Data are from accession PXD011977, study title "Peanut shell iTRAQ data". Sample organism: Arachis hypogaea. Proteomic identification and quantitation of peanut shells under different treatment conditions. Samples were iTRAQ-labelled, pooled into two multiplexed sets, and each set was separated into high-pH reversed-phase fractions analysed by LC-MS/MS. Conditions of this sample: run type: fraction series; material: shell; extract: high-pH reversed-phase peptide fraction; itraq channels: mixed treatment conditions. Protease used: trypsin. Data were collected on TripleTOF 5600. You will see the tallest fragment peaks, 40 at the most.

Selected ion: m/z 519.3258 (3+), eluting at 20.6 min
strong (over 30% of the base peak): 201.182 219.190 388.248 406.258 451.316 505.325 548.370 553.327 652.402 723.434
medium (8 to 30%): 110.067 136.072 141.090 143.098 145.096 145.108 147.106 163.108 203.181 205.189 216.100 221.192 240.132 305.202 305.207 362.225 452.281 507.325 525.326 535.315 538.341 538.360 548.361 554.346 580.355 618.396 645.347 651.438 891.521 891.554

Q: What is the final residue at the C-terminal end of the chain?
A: K, lysine.

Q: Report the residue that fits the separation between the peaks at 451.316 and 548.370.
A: The peaks are 97.054 apart, matching proline (P) with residue mass 97.053.

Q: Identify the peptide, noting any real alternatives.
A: {"[iTRAQ8plex]-TFVAVSVPK[iTRAQ8plex]": "99%"}

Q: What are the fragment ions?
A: y2 = 548.37; b3 = 652.40; b2 = 553.33; y1 = 451.32; b4 = 723.43; b1 = 406.26; b6-H2O = 891.52; a2 = 525.33; b2-H2O = 535.32

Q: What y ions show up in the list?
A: y1 and y2.